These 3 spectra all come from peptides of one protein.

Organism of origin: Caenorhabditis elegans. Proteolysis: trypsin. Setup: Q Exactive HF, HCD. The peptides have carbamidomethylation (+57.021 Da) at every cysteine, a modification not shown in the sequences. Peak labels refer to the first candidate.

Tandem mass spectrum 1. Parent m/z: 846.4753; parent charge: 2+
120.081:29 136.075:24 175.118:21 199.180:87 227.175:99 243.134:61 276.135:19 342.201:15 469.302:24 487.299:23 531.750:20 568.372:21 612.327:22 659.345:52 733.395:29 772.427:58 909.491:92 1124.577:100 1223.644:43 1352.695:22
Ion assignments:
ion	m/z
y_1	175.118
y_4	487.299
y_6	659.345
y_7	772.427
y_8	909.491
y_10	1124.577
y_11	1223.644
y_11++	612.327
y_12	1352.695
y_13++	733.395
b_2	227.175
b_4	469.302
b_5	568.372
a_2	199.180
internal LE	243.134
internal LEV	342.201
Rank 1: LILEVSQHLGDNVVR
Match probability: 0.99

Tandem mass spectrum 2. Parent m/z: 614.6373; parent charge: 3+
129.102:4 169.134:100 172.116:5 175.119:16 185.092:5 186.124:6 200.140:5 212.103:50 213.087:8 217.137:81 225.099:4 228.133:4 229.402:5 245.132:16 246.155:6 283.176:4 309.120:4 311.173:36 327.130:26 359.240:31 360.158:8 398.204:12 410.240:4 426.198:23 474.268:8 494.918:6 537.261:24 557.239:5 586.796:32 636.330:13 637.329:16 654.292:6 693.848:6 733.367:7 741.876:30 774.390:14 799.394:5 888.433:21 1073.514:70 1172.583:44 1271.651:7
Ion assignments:
ion	m/z
y_1	175.119
y_2	246.155
y_3	359.240
y_4	474.268
y_5	637.329
y_6	774.390
y_7	888.433
y_9	1073.514
y_9++	537.261
y_10	1172.583
y_10++	586.796
y_11	1271.651
y_11++	636.330
y_13++	741.876
y_13+++	494.918
y_14++	799.394
b_2	245.132
b_3	360.158
y_13-NH3++	733.367
a_2	217.137
internal DP-CO	185.092
internal PN	212.103
internal DP	213.087
internal PNV	311.173
internal DPN	327.130
internal PNVV	410.240
internal DPNV	426.198
Rank 1: IMDPNVVGQNHYDIAR
Match probability: 0.99

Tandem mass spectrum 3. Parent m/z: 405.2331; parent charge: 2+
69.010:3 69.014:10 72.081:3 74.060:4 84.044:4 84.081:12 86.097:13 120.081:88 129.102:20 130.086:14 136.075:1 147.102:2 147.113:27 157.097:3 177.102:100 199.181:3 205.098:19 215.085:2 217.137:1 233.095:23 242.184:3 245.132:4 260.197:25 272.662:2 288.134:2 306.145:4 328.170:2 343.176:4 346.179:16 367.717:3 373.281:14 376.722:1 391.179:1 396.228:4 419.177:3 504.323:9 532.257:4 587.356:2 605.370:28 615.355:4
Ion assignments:
ion	m/z
y_1	147.113
y_2	260.197
y_3	373.281
y_4	504.323
y_5	605.370
y_6++	376.722
b_2	205.098
b_3	306.145
y_1-H2O	129.102
y_1-NH3	130.086
y_2-H2O	242.184
y_5-H2O	587.356
y_6-H2O++	367.717
b_3-H2O	288.134
b_4-H2O	419.177
b_5-H2O	532.257
a_2	177.102
precursor-H2O++	396.228
internal TM-H2O	215.085
internal MI-CO	217.137
internal TM	233.095
internal MI	245.132
internal TMI-H2O	328.170
internal TMI	346.179
immonium T	74.060
immonium K-NH3	84.081
immonium L/I	86.097
immonium F	120.081
Rank 1: GFTMILK
Match probability: 0.99

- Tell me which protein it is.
  ATP synthase subunit beta, mitochondrial (atp-2, P46561).

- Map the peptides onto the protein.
  LILEVSQHLGDNVVR (104-118), IMDPNVVGQNHYDIAR (416-431), GFTMILK (499-505).

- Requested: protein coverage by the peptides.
  Sequence coverage is 7% (38 of 538 residues).